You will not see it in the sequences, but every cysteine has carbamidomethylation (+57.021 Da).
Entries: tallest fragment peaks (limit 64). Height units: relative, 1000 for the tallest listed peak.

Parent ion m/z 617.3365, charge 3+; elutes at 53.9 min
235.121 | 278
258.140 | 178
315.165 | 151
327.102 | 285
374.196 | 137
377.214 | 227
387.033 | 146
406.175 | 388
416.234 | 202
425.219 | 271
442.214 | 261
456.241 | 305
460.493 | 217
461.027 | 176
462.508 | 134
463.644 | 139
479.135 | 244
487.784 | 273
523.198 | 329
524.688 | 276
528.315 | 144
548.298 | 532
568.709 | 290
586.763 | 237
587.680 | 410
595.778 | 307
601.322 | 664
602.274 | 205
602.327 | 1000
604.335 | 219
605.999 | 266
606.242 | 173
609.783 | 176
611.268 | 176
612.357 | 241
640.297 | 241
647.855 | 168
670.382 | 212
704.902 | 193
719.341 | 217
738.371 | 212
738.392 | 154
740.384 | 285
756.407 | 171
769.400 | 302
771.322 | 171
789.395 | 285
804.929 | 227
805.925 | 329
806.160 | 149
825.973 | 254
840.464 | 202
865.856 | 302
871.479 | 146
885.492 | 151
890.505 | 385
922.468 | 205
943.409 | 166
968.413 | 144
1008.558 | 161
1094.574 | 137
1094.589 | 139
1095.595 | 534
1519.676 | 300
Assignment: AGLGSGLSLSGIVHPELSR 45%; alternatively AGLGSGLSLSGLVHPELSR 45%
Measured neutral mass: 1848.988 Da
Fragment ions, taking the likeliest candidate: 601.32 is y5 | 738.39 is y6 | 1094.59 is y10 | 604.34 is y11++ | 647.86 is y12++ | 804.93 is y16++ | 756.41 is b9 | 425.22 is b6-H2O

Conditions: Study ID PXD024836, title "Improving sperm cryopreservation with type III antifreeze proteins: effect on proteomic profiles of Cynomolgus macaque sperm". Recorded for this sample: organism: Macaca fascicularis; material: sperm. The peptides result from digestion with trypsin. Analysis was carried out on timsTOF Pro.